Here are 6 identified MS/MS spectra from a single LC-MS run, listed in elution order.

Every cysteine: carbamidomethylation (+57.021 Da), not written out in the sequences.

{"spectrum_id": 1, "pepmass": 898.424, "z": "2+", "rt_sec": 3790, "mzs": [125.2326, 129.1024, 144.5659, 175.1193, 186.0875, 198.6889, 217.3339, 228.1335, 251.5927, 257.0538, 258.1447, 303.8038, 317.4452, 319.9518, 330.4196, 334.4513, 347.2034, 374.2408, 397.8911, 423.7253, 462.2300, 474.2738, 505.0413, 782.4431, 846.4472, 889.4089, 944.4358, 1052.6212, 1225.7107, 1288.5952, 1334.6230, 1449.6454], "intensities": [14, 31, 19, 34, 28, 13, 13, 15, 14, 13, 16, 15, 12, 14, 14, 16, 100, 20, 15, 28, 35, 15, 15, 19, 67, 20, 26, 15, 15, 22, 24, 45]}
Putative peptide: GQGTFCAIDIRDDATR 0.90
Marked peaks:
  347.20 y3
  846.45 y7
  1449.65 b13
  462.23 y4
  175.12 y1
  186.09 b2
  944.44 y8-NH3
  1334.62 b12
  1288.60 y11-NH3
  889.41 parent-H2O(2+)

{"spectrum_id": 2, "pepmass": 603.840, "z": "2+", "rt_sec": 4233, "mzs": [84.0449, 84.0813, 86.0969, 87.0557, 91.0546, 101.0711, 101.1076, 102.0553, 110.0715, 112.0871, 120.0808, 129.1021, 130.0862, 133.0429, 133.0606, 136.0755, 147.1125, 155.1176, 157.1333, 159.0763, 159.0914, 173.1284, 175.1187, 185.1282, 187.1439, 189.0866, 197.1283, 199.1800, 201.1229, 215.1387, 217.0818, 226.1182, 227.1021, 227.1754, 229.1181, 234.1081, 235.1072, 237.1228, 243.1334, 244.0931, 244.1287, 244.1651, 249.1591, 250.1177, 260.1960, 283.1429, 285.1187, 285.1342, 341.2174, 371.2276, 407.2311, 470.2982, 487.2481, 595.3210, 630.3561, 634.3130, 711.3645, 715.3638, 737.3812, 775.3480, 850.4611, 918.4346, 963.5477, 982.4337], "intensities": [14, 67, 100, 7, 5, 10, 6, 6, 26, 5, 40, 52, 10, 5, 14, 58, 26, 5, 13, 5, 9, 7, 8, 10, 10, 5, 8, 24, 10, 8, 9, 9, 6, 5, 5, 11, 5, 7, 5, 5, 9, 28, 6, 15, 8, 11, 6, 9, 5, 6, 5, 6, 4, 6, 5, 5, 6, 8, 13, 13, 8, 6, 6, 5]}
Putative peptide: KDILSFDQIK 0.99
Marked peaks:
  86.10 L/I immonium
  84.08 K-NH3 immonium
  129.10 y1-H2O
  120.08 F immonium
  147.11 y1
  84.04 Q-NH3 immonium
  737.38 y6
  101.07 Q immonium
  130.09 y1-NH3
  226.12 b2-H2O
  244.13 b2
  850.46 y7
  260.20 y2
  371.23 y3-NH3
  963.55 y8
  595.32 parent-NH3(2+)
  470.30 b4
  101.11 a1
  227.10 b2-NH3

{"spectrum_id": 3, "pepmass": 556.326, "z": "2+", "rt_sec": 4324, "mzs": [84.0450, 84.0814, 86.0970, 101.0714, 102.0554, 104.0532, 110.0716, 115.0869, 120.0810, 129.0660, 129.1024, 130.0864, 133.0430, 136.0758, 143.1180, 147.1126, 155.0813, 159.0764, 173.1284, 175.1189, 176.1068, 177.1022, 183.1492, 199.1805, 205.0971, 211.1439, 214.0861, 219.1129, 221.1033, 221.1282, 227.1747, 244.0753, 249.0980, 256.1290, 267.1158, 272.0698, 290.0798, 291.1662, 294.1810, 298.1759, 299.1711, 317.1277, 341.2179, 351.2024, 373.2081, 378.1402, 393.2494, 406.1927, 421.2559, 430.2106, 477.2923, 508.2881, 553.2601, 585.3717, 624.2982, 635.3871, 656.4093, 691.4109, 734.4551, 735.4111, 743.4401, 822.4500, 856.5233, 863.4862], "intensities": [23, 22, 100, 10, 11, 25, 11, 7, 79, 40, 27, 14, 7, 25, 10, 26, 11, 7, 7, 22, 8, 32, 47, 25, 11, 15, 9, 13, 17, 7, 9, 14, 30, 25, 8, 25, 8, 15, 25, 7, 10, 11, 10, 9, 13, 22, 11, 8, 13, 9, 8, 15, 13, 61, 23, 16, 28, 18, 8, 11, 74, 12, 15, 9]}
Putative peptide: TGPLSAPILSR 0.99
Marked peaks:
  86.10 L/I immonium
  743.44 y7
  585.37 y5
  656.41 y6
  256.13 b3
  175.12 y1
  856.52 y8
  351.20 b4-H2O
  477.29 y9(2+)
  159.08 b2
  298.18 int PLS
Another precursor seems to contribute: GFGNIAFDSGK, 2+, precursor 556.77. Ions: y1 147.11, b2 205.10, y3 291.17, y4 406.19, y5 553.26, y6 624.30

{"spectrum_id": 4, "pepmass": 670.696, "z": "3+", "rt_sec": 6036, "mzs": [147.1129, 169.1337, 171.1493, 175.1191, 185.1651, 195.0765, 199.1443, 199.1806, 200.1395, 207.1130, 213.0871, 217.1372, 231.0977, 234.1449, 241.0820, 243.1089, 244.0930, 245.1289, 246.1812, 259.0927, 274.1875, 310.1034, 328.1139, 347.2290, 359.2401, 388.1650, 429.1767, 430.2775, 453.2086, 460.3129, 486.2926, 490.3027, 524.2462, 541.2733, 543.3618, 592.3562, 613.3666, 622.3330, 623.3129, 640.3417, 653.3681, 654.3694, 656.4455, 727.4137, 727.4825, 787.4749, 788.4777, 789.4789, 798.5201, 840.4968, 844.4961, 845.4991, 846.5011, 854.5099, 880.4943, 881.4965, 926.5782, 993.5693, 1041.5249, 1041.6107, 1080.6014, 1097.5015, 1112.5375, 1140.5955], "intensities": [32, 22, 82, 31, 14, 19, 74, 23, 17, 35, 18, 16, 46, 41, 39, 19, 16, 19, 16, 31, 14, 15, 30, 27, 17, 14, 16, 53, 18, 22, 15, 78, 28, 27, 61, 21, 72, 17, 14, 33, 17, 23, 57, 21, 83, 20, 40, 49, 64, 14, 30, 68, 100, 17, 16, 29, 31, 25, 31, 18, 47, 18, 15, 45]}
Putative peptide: QVNQAVSNQDQAALLAALR 0.99
Marked peaks:
  727.48 y7
  798.52 y8
  543.36 y5
  656.45 y6
  430.28 y4
  640.34 b6
  175.12 y1
  926.58 y9
  524.25 b5-NH3
  541.27 b5
  453.21 b4-NH3
  1041.61 y10
  622.33 b6-H2O
  359.24 y3
  200.14 a2
  623.31 b6-NH3

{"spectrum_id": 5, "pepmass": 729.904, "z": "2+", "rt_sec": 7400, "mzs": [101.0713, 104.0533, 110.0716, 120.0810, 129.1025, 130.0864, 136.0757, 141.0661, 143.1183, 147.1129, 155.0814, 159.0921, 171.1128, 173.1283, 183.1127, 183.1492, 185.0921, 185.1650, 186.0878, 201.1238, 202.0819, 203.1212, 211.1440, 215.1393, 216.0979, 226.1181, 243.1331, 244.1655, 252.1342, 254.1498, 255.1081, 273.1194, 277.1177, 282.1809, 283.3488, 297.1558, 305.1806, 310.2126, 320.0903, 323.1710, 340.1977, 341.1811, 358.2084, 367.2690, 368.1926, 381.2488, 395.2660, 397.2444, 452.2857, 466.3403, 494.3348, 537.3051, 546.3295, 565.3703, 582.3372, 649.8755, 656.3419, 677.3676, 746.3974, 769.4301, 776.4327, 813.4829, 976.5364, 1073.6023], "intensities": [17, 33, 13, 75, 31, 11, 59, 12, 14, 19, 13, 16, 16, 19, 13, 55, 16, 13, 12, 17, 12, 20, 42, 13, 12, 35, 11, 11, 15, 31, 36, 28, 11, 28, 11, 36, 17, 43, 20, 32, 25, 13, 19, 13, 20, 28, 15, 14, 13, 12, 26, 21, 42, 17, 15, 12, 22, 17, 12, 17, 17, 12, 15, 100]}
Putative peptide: GGASLPSLVCVITGK 0.99
Marked peaks:
  1073.60 y10
  255.11 b4-H2O
  129.10 y1-H2O
  273.12 b4
  656.34 int PSLVCV
  537.31 y10(2+)
  368.19 b5-H2O
  147.11 y1
  305.18 y3
  677.37 y6
  776.43 y7
  397.24 int PSLV
  186.09 b3
  216.10 int GAS
  130.09 y1-NH3

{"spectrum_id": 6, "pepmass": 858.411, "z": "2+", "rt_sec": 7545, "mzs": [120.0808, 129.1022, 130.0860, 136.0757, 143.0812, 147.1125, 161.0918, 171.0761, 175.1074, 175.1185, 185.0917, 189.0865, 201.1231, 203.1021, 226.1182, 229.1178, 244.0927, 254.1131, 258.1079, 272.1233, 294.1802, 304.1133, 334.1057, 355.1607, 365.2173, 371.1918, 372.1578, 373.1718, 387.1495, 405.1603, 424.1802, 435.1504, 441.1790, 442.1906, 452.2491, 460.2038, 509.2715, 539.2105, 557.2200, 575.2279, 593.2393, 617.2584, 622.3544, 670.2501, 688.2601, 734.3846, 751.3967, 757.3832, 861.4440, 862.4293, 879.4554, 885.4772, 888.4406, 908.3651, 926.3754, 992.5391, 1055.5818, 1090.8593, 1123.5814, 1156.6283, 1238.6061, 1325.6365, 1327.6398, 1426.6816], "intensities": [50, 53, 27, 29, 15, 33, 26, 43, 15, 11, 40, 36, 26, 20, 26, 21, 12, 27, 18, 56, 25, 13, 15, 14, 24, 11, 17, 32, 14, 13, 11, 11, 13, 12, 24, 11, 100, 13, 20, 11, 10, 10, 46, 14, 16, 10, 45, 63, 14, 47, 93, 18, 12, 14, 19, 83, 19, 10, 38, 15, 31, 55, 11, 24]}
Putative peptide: STTTSDMIQEIGSAFK 0.99
Marked peaks:
  509.27 y5
  879.46 y8
  992.54 y9
  272.12 b3-H2O
  1325.64 y12
  129.10 y1-H2O
  120.08 F immonium
  862.43 y8-NH3
  622.35 y6
  751.40 y7
  171.08 b2-H2O
  185.09 int TT-H2O
  1123.58 y10
  189.09 b2
  147.11 y1
  373.17 b4-H2O
  1238.61 y11
  130.09 y1-NH3
  161.09 a2
  294.18 y2
  452.25 y4
  365.22 y3
  1426.68 y13
  203.10 int TT
  258.11 int QE
  175.11 int TT-CO
  334.11 int SDM
  861.44 y8-H2O
  304.11 int TSD
  405.16 int TTSD
  435.15 int TSDM
  575.23 b6-H2O
  460.20 b5-H2O
  371.19 int IQE
  593.24 b6

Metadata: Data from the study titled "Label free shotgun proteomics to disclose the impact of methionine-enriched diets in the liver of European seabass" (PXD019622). Species of origin: Dicentrarchus labrax. Sample conditions: material: liver; time: 85 days of feeding. Proteolysis was carried out with trypsin. Acquisition was done on Q Exactive.